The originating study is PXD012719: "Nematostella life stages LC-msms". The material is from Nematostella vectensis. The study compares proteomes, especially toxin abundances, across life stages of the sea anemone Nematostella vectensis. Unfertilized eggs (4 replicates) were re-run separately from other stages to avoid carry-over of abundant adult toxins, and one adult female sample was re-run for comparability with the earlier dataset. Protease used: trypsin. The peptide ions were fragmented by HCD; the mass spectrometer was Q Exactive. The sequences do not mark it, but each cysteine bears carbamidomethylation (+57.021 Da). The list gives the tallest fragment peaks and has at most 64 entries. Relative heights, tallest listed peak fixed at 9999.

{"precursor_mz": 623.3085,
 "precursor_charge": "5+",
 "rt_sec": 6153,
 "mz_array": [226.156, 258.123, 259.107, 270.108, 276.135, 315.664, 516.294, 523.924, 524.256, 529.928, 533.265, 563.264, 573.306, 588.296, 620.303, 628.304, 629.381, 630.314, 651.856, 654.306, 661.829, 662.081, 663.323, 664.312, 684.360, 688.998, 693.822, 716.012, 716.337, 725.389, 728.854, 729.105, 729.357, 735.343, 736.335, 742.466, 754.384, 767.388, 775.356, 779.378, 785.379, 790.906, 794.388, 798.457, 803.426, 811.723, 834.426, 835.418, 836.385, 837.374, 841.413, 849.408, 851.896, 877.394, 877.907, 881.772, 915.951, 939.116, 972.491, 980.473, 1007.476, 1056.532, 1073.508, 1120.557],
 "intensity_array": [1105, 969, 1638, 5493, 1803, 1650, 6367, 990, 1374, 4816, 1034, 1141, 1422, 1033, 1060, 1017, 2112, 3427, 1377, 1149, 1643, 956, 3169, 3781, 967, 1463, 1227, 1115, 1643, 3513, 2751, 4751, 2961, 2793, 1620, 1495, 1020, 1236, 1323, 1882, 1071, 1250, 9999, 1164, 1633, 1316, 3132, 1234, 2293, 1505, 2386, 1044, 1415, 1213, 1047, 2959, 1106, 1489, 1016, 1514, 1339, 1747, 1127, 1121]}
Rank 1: VTPGDPLSSLWEKDPSFRDHLATCLDR
Posterior probability: 99%
Modifications: only the fixed ones | Explained intensity: 37% | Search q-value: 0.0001 | Species: Nematostella vectensis | Measured neutral mass: 3111.506 Da | Order not fixed by the main ion series: V1-P3, G4-D5, S9-L10, P15-L21, C24-R27
Peak annotations:
794.388  y13(2+)
270.108  int. PGD
529.928  y13(3+)
664.312  y5
881.772  y22(3+)
735.343  y6
980.473  y16(2+)
939.116  y24(3+)
851.896  y14(2+)
811.723  y20(3+)
767.388  b8
693.822  y11-NH3(2+)
563.264  y4
1073.508  y17(2+)
716.012  y17(3+)
915.951  y15(2+)
785.379  y13-H2O(2+)
620.303  y10-NH3(2+)
849.408  y21(3+)
754.384  b14-H2O(2+)